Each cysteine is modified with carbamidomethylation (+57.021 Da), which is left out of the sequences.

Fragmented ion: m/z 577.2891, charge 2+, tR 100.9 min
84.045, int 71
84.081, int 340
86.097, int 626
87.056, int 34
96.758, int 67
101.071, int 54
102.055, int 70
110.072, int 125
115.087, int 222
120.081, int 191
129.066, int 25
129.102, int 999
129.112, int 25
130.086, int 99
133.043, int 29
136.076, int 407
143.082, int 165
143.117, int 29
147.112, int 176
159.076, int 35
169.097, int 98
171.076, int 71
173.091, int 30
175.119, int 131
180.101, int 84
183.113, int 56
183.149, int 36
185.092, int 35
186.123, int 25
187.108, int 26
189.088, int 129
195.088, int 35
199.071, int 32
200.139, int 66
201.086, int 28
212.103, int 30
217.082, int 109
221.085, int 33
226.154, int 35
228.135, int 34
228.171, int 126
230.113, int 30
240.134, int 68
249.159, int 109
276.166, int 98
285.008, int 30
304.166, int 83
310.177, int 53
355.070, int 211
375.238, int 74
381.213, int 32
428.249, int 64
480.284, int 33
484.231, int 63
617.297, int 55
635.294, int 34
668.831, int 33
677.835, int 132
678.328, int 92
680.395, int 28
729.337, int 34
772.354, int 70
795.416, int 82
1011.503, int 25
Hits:
1. AASEDSLVAYK | 99%
Monoisotopic mass: 1152.5663 Da | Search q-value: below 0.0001 | Neutral mass: 1152.564 Da | Order not fixed by the main ion series: S6-L7
Assigned peaks: 129.10 is y(1)-H2O, 86.10 is L/I immonium, 136.08 is Y immonium, 84.08 is K-NH3 immonium, 115.09 is a(2), 147.11 is y(1), 143.08 is b(2), 130.09 is y(1)-NH3, 795.42 is y(7), 84.05 is E-H2O immonium, 102.06 is E immonium, 310.18 is y(2), 480.28 is y(4), 381.21 is y(3), 212.10 is b(3)-H2O, 230.11 is b(3), 680.40 is y(6), 1011.50 is y(9)

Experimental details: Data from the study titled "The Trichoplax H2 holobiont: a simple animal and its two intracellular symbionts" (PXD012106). The sample derives from Trichoplax sp. H2. Experimental condition: material: whole animals. The protease used was trypsin. The peptide ions were fragmented by HCD; the mass spectrometer was Q Exactive.